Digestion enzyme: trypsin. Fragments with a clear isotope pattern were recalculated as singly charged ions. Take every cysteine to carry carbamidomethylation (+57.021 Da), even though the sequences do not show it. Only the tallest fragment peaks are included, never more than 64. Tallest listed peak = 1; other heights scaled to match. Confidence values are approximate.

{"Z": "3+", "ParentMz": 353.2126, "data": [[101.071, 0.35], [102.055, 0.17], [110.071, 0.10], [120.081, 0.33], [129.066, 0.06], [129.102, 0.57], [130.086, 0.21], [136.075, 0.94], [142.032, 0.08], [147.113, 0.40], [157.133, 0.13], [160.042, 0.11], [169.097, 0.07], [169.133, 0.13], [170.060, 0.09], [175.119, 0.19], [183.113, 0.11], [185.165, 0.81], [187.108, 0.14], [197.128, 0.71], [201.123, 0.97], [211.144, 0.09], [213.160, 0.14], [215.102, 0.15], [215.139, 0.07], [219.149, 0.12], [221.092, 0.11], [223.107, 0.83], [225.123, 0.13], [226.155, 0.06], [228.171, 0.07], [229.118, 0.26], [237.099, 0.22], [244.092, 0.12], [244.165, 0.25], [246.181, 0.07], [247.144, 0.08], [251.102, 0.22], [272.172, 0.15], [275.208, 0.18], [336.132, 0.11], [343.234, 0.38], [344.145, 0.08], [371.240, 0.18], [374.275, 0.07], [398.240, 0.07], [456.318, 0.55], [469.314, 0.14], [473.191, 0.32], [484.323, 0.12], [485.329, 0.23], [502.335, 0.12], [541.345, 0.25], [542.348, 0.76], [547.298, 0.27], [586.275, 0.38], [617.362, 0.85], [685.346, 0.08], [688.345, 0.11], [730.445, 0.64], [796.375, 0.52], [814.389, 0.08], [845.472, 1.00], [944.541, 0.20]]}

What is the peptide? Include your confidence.
* LVDLDQVKK | 0.99

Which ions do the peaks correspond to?
845.472: y7
617.362: y5
185.165: a2
730.445: y6
129.102: y1-H2O
147.113: y1
101.071: Imm-Q
130.086: y1-NH3
944.541: y8
275.208: y2
213.160: b2
502.335: y4
484.323: y4-H2O
344.145: int. DLD
374.275: y3